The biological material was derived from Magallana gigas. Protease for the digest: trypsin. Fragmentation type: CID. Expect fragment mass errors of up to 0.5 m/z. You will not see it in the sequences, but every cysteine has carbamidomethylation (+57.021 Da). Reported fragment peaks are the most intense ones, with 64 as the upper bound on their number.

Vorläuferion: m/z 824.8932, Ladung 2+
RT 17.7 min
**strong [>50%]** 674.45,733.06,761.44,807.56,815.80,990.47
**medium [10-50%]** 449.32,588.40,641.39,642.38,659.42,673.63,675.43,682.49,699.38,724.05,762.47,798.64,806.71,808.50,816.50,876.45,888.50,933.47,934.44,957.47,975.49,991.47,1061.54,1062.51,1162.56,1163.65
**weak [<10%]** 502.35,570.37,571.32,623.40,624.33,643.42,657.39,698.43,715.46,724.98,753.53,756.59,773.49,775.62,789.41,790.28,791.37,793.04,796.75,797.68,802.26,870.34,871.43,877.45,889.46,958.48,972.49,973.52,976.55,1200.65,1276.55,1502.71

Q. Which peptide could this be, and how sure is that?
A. AITSNTAGGDSPQSNTK, probability 99%

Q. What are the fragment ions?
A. 990.47 [y10+], 815.80 [precursor-H2O++], 733.06 [y15++], 674.45 [y6+], 761.44 [y7+], 1061.54 [y11+], 991.47 [y10+ isotope], 724.05 [y15-H2O++], 933.47 [y9+], 642.38 [b7-NH3+], 975.49 [b11+], 641.39 [b7-H2O+], 888.50 [b10+], 1062.51 [y11+ isotope], 762.47 [y7+ isotope], 659.42 [b7+], 1162.56 [y12+], 449.32 [y4+], 682.49 [y14++], 588.40 [b6+], 699.38 [b8-NH3+], 957.47 [b11-H2O+], 1163.65 [y12+ isotope], 876.45 [y8+], 934.44 [y9+ isotope], 675.43 [y6+ isotope], 773.49 [b9+], 1276.55 [y13+], 570.37 [b6-H2O+], 972.49 [y10-H2O+], 889.46 [b10+ isotope], 871.43 [b10-NH3+], 1200.65 [b13+], 698.43 [b8-H2O+], 789.41 [y16++], 1502.71 [b16+], 976.55 [b11+ isotope], 643.42 [b7-NH3+ isotope], 870.34 [b10-H2O+], 877.45 [y8+ isotope], 657.39 [y6-NH3+]

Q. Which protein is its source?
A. Tudor domain-containing protein (A0A8W8N9B0), residues 72 to 88; it is shared, with other genes numbering 1.

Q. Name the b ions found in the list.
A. b6, b7, b9, b10, b11, b13 and b16.